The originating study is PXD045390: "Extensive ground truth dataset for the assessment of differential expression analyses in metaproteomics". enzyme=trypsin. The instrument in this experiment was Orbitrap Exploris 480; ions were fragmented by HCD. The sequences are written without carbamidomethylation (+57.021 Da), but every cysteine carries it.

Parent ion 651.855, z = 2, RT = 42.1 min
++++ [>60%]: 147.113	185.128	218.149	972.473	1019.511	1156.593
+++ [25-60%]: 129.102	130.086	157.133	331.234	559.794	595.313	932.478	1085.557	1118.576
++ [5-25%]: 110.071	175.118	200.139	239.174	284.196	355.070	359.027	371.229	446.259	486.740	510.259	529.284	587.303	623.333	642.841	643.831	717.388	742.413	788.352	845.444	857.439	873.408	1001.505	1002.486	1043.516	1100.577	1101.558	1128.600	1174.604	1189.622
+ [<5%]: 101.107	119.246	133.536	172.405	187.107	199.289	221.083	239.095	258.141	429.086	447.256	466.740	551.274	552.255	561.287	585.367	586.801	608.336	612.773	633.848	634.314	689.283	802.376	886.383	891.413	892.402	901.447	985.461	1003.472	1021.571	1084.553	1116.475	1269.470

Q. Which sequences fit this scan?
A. LAVSSQRDDLAK
Estimated probability: 99%

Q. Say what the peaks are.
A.
ion	m/z
imm K	101.107
y1-H2O+	129.102
y1-NH3+	130.086
y1+	147.113
a2+	157.133
b2+	185.128
internal VS	187.107
y2-H2O+	200.139
y2+	218.149
b3+	284.196
y3+	331.234
b4+	371.229
y4+	446.259
y8++	466.740
b9++	486.740
y9++	510.259
y10-NH3++	551.274
y10++	559.794
y5+	561.287
y11-NH3++	586.801
y11++	595.313
y6+	717.388
b7+	742.413
y7+	845.444
b8+	857.439
y8+	932.478
b9+	972.473
y9-H2O+	1001.505
y9-NH3+	1002.486
y9+	1019.511
b10+	1085.557
y10-H2O+	1100.577
y10-NH3+	1101.558
y10+	1118.576
a11+	1128.600
b11+	1156.593
y11+	1189.622

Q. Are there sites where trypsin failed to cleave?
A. The count is 1, after R7.